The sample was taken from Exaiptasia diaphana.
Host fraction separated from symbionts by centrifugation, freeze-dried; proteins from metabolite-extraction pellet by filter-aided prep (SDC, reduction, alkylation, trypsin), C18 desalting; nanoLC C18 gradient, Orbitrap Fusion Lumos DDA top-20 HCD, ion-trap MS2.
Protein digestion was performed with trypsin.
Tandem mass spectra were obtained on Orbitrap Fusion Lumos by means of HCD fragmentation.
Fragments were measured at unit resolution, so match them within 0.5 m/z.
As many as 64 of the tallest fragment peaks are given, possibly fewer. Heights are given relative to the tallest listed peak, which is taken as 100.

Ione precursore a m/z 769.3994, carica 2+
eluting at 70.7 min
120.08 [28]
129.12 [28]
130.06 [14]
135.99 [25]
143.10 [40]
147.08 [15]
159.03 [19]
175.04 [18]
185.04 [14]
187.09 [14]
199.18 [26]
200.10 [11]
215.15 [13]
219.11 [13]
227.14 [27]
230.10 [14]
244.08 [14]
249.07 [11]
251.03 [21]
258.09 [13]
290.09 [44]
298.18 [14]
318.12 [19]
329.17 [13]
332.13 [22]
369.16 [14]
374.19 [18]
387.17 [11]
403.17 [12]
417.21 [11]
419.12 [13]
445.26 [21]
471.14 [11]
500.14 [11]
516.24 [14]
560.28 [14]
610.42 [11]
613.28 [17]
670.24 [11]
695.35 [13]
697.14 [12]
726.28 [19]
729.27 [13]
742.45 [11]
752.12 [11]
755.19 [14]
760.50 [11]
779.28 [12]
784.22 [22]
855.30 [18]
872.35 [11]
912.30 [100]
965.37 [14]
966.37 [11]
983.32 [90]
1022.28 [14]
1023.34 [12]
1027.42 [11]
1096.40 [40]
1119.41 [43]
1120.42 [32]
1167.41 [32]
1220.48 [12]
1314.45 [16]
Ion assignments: y1 +K = 147.08; y7 = 755.19; y9 +PL = 965.37; y10 +G = 1022.28; y11 +P = 1119.41; y11^2 = 560.28; y12 +T = 1220.48; b2 +(cam)-LF = 318.12; b3 +T = 419.12; b4 +P = 516.24; b6 +GP = 670.24; y1-H2O = 129.12; y2-H2O = 230.10; a1 = 143.10; a2 = 290.09; parent-H2O^2 = 760.50; Imm-F = 120.08; y9 M+1 = 966.37; y10 M+1 = 1023.34; y11 M+1 = 1120.42
ID: (cam)-LFTPGPLGTSFDTK (likely)